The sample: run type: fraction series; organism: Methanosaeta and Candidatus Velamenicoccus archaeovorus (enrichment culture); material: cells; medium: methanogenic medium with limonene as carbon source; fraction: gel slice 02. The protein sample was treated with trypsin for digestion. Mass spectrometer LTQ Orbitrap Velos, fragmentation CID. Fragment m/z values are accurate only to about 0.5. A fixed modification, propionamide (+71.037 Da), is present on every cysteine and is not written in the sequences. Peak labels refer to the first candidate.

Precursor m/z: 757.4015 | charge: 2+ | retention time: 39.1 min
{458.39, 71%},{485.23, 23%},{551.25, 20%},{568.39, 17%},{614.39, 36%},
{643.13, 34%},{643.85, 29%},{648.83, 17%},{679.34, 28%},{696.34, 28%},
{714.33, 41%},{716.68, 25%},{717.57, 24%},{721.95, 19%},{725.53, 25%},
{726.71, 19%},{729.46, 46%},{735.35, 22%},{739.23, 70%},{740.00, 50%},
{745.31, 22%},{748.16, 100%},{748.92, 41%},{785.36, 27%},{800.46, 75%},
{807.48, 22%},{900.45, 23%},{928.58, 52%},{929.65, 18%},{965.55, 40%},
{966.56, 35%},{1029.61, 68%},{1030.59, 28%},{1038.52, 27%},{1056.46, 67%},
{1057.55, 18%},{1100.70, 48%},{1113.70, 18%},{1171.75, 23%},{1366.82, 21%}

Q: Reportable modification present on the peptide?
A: No reportable modification.

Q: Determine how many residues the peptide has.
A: Peptide length = 16 residues.

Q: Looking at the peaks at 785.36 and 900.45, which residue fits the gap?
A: Gap: 115.09 | Match: aspartate (D) | Residue mass: 115.03

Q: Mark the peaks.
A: {"y4": 458.39, "b6": 485.23, "b7-H2O": 568.39, "y6": 614.39, "b8-H2O": 696.34, "b8": 714.33, "y15++": 721.95, "y7": 729.46, "precursor-H2O++": 748.16, "b9": 785.36, "y8": 800.46, "b10": 900.45, "y9": 928.58, "y9 isotope": 929.65, "y10": 1029.61, "y10 isotope": 1030.59, "b12-H2O": 1038.52, "b12": 1056.46, "b12 isotope": 1057.55, "y11": 1100.70, "y12": 1171.75}

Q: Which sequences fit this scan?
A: AEAAAATQADGVGLLR
Posterior probability: 0.99
Next best: -

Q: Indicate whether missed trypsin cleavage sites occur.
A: No site was missed.